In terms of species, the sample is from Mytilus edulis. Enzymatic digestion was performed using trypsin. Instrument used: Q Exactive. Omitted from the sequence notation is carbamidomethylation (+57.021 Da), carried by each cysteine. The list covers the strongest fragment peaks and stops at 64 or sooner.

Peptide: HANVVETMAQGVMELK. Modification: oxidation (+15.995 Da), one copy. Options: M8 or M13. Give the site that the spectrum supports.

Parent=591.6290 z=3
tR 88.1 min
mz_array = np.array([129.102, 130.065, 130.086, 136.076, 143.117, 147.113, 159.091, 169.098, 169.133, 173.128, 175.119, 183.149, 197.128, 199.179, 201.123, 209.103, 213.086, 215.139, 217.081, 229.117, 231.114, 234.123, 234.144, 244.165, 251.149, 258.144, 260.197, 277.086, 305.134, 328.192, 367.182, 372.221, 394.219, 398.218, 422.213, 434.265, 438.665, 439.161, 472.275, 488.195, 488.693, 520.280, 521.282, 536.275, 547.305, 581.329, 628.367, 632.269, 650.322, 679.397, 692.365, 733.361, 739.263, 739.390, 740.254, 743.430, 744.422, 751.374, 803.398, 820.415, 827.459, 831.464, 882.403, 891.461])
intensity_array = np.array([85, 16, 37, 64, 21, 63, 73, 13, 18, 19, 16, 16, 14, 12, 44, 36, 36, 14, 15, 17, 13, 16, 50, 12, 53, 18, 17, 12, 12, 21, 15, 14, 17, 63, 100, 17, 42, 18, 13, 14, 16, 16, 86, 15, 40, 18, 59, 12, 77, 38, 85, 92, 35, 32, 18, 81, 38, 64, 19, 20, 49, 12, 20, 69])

The site is M13, and the peptide is written HANVVETMAQGVM[+15.9949]ELK. Putting the modification on M13 matches y6 at 692.365, b8 at 882.403 and y8 at 891.461; putting it on M8 does not.

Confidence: 99%
Matched peaks:
129.102  y1-H2O
130.086  y1-NH3
147.113  y1
209.103  b2
260.197  y2
305.134  b3-H2O
367.182  b7-H2O^2+
394.219  a4
422.213  b4
472.275  y4-CH4SO
521.282  b5
536.275  y4
628.367  y6-CH4SO
650.322  b6
692.365  y6
733.361  b7-H2O
751.374  b7
803.398  y7-NH3
820.415  y7
827.459  y8-CH4SO
882.403  b8
891.461  y8